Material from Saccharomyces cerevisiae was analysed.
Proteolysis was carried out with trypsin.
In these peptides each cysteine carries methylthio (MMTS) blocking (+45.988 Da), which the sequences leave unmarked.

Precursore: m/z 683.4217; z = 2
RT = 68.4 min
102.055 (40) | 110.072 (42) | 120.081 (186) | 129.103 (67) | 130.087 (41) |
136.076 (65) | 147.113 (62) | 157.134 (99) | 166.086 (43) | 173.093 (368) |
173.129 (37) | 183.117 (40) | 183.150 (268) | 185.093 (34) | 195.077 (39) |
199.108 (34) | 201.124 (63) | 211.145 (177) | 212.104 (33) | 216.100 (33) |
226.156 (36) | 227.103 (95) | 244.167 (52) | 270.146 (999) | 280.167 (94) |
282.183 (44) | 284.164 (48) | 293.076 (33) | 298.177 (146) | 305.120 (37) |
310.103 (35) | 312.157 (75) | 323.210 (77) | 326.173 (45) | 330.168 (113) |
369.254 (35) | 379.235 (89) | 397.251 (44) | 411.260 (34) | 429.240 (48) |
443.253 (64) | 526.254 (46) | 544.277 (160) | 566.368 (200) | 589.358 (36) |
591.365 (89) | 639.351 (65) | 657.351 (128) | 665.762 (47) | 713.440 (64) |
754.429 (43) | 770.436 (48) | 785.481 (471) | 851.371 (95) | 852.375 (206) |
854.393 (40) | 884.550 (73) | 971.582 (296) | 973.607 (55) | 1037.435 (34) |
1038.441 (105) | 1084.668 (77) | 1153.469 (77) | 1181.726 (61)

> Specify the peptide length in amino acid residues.
Residue count: 13.

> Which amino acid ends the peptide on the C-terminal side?
Lysine, i.e. K.

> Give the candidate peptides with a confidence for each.
ALPLSVPVTIIDK [99%]

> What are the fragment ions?
y1-H2O at 129.103, y1-NH3 at 130.087, y1 at 147.113, a2 at 157.134, int PLS-H2O at 280.167, b3 at 282.183, int SVP at 284.164, int PLS at 298.177, int LPLS at 411.260, int TIID at 443.253, y5 at 589.358, y11++ at 591.365, y7 at 785.481, y8 at 884.550, y9 at 971.582, b10-H2O at 973.607, y10 at 1084.668, y11 at 1181.726

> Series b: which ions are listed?
b3.

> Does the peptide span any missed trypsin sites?
Missed cleavages: none.

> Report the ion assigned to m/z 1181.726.
The peak at m/z 1181.726 is the ion y11, which here means the last 11 residues (PLSVPVTIIDK), charge 1+.

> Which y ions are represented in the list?
y1, y5, y7, y8, y9, y10 and y11.